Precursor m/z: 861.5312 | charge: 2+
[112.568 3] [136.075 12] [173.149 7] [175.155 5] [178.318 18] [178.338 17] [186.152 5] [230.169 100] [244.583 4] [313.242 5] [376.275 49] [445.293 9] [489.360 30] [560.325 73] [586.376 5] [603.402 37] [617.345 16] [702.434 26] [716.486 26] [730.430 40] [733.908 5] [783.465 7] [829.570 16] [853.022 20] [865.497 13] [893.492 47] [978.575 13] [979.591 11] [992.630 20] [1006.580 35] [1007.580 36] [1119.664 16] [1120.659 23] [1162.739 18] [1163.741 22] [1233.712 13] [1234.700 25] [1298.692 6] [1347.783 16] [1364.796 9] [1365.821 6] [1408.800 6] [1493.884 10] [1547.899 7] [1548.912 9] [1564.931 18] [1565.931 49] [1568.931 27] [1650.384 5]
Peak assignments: 376.275 = y1+ | 489.360 = y2+ | 603.402 = y3+ | 716.486 = y4+ | 829.570 = y5+ | 992.630 = y6+ | 1162.739 = y8+ | 1364.796 = y10+ | 445.293 = b2+ | 560.325 = b3+ | 617.345 = b4+ | 730.430 = b5+ | 893.492 = b6+ | 1006.580 = b7+ | 1119.664 = b8+ | 1233.712 = b9+ | 586.376 = y3-NH3+ | 1347.783 = y10-NH3+ | 702.434 = a5+ | 865.497 = a6+ | 978.575 = a7+ | 853.022 = precursor-NH3++ | 136.075 = Imm-Y | 230.169 = cleaved tag | 1007.580 = b7+ isotope | 1163.741 = y8+ isotope
Best candidate: K[+229.1629]SDGIYIINLK[+229.1629], probability 0.80; [+229.1629]-KSDGIYIINLK[+229.1629], probability 0.15
Precursor neutral mass: 1721.048 Da

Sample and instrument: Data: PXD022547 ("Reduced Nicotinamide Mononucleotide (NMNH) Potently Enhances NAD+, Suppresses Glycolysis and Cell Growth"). Sample species: Homo sapiens. Recorded for this sample: material: cultured cells. Protein digestion was performed with trypsin. Instrument: Orbitrap Fusion Lumos; fragmentation: HCD.